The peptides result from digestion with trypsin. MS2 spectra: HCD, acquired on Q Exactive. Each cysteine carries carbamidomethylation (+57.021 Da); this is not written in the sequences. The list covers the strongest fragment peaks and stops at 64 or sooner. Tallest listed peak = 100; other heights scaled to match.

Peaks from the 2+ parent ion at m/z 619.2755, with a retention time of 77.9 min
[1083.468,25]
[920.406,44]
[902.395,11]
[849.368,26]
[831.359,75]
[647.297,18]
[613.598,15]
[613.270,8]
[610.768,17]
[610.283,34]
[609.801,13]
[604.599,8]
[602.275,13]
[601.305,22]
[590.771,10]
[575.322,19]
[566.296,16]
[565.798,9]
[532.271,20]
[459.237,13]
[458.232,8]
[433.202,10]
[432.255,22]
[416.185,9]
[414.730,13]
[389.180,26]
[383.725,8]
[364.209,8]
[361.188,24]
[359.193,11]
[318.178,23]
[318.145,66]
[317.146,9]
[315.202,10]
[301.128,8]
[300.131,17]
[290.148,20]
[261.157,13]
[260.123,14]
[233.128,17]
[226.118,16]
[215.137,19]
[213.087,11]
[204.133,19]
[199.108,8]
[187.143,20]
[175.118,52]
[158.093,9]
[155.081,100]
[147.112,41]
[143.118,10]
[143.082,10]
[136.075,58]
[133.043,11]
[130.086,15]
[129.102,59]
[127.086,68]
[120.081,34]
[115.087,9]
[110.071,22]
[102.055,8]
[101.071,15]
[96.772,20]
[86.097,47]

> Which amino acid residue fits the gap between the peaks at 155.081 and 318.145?
The two peaks differ by 163.064; this matches tyrosine (Y), residue mass 163.063.

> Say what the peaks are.
m/z 127.086: a2
m/z 129.102: y1-H2O
m/z 130.086: y1-NH3
m/z 136.075: Y immonium
m/z 147.112: y1
m/z 155.081: b2
m/z 261.157: y2
m/z 290.148: a3
m/z 300.131: b3-H2O
m/z 318.145: b3
m/z 318.178: y3
m/z 361.188: a4
m/z 389.180: b4
m/z 433.202: y4
m/z 532.271: y5
m/z 590.771: y10²⁺
m/z 610.768: prec-NH3²⁺
m/z 647.297: y6
m/z 831.359: y7-H2O
m/z 849.368: y7
m/z 902.395: y8-H2O
m/z 920.406: y8
m/z 1083.468: y9

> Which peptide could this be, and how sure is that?
GPYAW[Oxidation]DVDGNK
Posterior probability: 90%

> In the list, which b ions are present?
b2, b3 and b4.

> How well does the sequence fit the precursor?
The deviation from the calculated m/z of 619.2778 is -3.8 ppm.

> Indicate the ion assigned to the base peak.
m/z 155.081 is b2: the first 2 residues (GP), charge 1+.

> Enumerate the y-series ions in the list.
y1, y2, y3, y4, y5, y6, y7, y8, y9 and y10.